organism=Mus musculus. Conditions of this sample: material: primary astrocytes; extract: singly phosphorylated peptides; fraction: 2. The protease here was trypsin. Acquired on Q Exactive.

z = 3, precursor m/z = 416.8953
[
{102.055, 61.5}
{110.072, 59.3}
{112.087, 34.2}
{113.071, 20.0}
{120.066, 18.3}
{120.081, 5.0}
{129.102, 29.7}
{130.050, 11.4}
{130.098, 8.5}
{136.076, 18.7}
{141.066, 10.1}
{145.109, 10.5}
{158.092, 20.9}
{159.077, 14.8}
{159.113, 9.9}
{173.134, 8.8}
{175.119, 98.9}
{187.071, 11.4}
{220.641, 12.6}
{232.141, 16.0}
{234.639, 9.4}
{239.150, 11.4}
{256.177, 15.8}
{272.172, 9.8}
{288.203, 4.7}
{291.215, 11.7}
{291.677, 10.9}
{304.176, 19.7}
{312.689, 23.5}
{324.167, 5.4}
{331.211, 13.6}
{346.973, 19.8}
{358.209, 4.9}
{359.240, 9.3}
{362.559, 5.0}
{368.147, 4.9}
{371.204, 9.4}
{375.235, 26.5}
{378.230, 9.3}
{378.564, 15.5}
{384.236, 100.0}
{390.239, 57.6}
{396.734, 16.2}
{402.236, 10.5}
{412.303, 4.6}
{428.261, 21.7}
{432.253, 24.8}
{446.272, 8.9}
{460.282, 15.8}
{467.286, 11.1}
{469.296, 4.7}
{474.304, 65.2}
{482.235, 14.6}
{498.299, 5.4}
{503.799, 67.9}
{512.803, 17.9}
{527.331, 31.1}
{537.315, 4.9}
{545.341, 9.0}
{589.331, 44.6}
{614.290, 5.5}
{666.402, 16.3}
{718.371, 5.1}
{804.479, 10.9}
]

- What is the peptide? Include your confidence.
  [+144.1021]-SVHRVS[+79.9663]AIR [confident]

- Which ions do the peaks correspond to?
  384.236	parent-H3PO4³⁺
175.119	y1
110.072	immonium H
112.087	immonium R-NH3
527.331	y5-H3PO4
432.253	b7-H3PO4²⁺
312.689	b4²⁺
428.261	y4-H3PO4
158.092	y1-NH3
304.176	b4-NH3²⁺
396.734	b6-H3PO4²⁺
232.141	b1
460.282	y8-H3PO4²⁺
331.211	b2
145.109	tag ion
234.639	b3²⁺
359.240	y3
288.203	y2